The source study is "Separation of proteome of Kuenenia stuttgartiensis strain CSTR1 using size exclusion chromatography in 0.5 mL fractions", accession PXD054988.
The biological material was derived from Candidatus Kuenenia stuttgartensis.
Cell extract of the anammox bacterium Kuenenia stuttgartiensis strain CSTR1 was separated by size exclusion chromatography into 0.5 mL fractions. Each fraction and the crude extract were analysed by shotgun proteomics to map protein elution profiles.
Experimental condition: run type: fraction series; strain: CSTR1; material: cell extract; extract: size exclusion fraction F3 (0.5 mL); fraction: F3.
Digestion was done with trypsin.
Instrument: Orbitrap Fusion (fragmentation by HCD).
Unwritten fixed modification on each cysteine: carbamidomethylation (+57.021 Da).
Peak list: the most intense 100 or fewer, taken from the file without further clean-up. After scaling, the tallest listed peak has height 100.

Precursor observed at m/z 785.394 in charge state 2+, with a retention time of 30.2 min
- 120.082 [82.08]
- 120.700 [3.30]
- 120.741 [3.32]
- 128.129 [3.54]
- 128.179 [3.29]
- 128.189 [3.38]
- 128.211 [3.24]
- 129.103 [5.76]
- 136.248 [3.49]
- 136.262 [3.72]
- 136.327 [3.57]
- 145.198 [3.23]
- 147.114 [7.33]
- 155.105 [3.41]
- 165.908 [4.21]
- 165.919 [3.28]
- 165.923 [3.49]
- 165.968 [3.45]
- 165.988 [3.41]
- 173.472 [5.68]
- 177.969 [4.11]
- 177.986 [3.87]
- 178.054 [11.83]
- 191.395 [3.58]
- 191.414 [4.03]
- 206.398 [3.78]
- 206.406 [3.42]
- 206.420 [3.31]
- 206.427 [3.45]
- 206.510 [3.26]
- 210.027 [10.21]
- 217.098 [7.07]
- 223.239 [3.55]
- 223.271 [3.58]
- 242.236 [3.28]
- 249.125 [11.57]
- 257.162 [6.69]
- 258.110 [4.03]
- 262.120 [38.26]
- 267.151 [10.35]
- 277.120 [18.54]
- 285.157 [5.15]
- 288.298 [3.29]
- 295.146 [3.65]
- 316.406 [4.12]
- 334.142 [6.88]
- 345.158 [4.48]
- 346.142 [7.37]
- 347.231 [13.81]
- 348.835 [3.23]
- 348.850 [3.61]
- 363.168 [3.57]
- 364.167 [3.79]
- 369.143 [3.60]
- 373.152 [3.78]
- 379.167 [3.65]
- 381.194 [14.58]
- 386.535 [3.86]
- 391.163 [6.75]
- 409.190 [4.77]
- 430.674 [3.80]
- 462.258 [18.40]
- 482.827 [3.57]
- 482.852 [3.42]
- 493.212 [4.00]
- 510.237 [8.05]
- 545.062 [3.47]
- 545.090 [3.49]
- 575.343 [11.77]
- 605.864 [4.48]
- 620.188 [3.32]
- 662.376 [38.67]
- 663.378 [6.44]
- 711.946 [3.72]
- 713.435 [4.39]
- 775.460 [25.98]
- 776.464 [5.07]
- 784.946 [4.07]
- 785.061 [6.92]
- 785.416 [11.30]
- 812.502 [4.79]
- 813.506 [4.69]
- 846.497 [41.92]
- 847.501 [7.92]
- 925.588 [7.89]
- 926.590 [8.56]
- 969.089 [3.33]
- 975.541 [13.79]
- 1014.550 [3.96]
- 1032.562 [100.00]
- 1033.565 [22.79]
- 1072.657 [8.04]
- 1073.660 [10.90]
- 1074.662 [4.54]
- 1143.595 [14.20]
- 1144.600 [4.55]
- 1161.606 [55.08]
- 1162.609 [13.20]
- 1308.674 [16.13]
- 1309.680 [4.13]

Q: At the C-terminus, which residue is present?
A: K, lysine.

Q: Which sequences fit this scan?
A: GGFFEGEALSIDSIK - 99%

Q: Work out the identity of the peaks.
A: y1 at 147.114 | y3 at 347.231 | y4 at 462.258 | y5 at 575.343 | y6 at 662.376 | y7 at 775.460 | y8 at 846.497 | y9 at 975.541 | y10 at 1032.562 | y11 at 1161.606 | y12 at 1308.674 | b3 at 262.120 | b4 at 409.190 | y1-H2O at 129.103 | y10-H2O at 1014.550 | y11-H2O at 1143.595 | a4 at 381.194 | int. FE-CO at 249.125 | int. GEA at 258.110 | int. FF-CO at 267.151 | int. FE at 277.120 | int. FF at 295.146 | int. FEG at 334.142 | F immonium at 120.082 | y6 isotope at 663.378 | y7 isotope at 776.464 | y8 isotope at 847.501 | y10 isotope at 1033.565 | y11-H2O isotope at 1144.600 | y11 isotope at 1162.609 | y12 isotope at 1309.680

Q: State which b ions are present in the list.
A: b3 and b4.

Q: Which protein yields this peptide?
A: Large ribosomal subunit protein uL10 (rplJ, Q1Q130, Kuenenia stuttgartiensis), residues 108 to 122.

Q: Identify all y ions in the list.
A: y1, y3, y4, y5, y6, y7, y8, y9, y10, y11 and y12.

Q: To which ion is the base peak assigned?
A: The m/z 1032.562 peak is y10, meaning the last 10 residues (GEALSIDSIK), charge 1+.